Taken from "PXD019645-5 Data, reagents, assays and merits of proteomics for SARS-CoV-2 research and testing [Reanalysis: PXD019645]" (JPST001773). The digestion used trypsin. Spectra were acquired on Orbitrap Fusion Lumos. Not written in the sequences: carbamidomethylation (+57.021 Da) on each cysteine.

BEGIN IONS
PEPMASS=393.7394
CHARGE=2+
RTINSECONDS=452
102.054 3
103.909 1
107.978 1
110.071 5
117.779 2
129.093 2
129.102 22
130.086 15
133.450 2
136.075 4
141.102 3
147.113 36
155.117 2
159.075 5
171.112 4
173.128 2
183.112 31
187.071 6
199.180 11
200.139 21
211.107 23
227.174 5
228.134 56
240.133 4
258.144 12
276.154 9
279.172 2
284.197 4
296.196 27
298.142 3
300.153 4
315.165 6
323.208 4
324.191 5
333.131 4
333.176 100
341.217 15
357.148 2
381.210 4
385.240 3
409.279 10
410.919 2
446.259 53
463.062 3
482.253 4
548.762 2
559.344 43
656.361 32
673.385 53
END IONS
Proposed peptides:
* INIIGEK | 30%
* INILGEK | 30%
* LNLIGEK | 30%
The sequence fits with Ile and with Leu.
Interpreted peaks for the leading candidate: 147.11 (y1), 276.15 (y2), 333.18 (y3), 446.26 (y4), 559.34 (y5), 673.39 (y6), 228.13 (b2), 341.22 (b3), 129.10 (y1-18), 130.09 (y1-17), 258.14 (y2-18), 315.17 (y3-18), 656.36 (y6-17), 211.11 (b2-17), 323.21 (b3-18), 324.19 (b3-17), 200.14 (a2), 159.08 (internal GE-28), 171.11 (internal IG), 187.07 (internal GE), 199.18 (internal II-28), 227.17 (internal II), 284.20 (internal IIG), 300.15 (internal IGE), 102.05 (imm(E))